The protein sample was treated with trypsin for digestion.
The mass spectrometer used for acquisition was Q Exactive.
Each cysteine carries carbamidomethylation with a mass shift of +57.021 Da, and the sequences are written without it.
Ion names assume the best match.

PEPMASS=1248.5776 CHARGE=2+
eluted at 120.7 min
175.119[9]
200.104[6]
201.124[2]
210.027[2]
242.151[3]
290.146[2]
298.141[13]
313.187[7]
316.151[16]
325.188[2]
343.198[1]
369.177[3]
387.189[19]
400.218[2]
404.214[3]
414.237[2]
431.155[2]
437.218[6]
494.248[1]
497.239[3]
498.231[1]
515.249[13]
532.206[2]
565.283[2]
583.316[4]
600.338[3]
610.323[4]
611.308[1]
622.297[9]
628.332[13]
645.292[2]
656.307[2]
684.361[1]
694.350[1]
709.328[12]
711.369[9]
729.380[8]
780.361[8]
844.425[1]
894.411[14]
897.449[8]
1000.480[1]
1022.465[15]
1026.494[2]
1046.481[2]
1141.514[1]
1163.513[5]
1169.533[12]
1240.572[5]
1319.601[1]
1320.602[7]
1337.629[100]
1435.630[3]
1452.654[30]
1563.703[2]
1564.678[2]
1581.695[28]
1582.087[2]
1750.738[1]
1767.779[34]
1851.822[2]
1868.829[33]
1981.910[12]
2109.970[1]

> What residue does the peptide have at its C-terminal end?
Arginine, symbol R.

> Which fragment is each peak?
175.119: y1 +R, 290.146: y2 +D, 437.218: y3 +F, 622.297: y5 +GQ, 709.328: y6 +S, 780.361: y7 +A, 894.411: y8 +N, 1022.465: y9 +Q, 1169.533: y10 +F, 1240.572: y11 +A, 1337.629: y12 +P, 1452.654: y13 +D, 1581.695: y14 +E, 1767.779: y15 +W, 1868.829: y16 +T, 1981.910: y17 +L, 2109.970: y18 +Q, 316.151: b3 +DSL, 387.189: b4 +A, 515.249: b5 +Q, 628.332: b6 +L, 729.380: b7 +T, 1320.602: y12-NH3, 1435.630: y13-NH3, 1563.703: y14-H2O, 1564.678: y14-NH3, 1750.738: y15-NH3, 1046.481: y18-H2O++, 298.141: b3-H2O, 369.177: b4-H2O, 497.239: b5-H2O, 610.323: b6-H2O, 611.308: b6-NH3, 711.369: b7-H2O, 897.449: b8-H2O, 1026.494: b9-H2O, 1141.514: b10-H2O, 600.338: a6, 200.104: int. AQ, 201.124: int. SL, 242.151: int. QL, 313.187: int. LAQ, 325.188: int. QLT-H2O, 343.198: int. QLT, 400.218: int. SLAQ, 414.237: int. AQLT, 431.155: int. WED, 532.206: int. TWED

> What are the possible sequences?
DSLAQLTWEDPAFQNASGQFDR
Match probability: 99%